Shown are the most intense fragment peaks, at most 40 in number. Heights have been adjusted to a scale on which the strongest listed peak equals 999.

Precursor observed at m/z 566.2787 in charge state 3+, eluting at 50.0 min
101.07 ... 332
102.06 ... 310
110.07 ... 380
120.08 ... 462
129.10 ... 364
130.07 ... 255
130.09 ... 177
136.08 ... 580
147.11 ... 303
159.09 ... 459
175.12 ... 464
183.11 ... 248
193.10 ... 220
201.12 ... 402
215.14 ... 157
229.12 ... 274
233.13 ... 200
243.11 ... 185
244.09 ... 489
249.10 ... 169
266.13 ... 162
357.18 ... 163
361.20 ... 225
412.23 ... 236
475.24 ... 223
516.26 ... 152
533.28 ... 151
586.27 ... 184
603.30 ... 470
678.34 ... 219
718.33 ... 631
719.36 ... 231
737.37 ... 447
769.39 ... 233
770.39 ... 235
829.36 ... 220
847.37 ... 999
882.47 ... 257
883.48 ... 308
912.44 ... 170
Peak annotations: 175.12 [y1], 361.20 [y2], 475.24 [y3], 603.30 [y4], 718.33 [y5], 847.37 [y6], 266.13 [b2], 737.37 [b6], 586.27 [y4-NH3], 829.36 [y6-H2O], 249.10 [b2-NH3], 533.28 [b5-H2O], 719.36 [b6-H2O], 101.07 [a1], 243.11 [internal QN], 244.09 [internal DQ], 102.06 [immonium E], 110.07 [immonium H], 159.09 [immonium W]
Putative peptide: QHLATWIEDQNWR (0.99)
Modified residues: none; Molecular formula: C76H109N23O22; Monoisotopic mass: 1695.8118 Da; Error: +1.5 ppm; Matched intensity: 55%; Species: Mus musculus; Neutral mass: 1695.814 Da; Order not fixed by the main ion series: Q1-H2, L3-W6

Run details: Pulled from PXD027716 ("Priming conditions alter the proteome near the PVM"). Sample species: Mus musculus. Sample details: strain: T. gondii ME49 expressing GFP and luciferase; material: bone marrow-derived dendritic cells; treatment: Toxoplasma gondii infection; time: 2 h post-infection. Digestion was done with trypsin. Instrument: Q Exactive HF (fragmentation by HCD).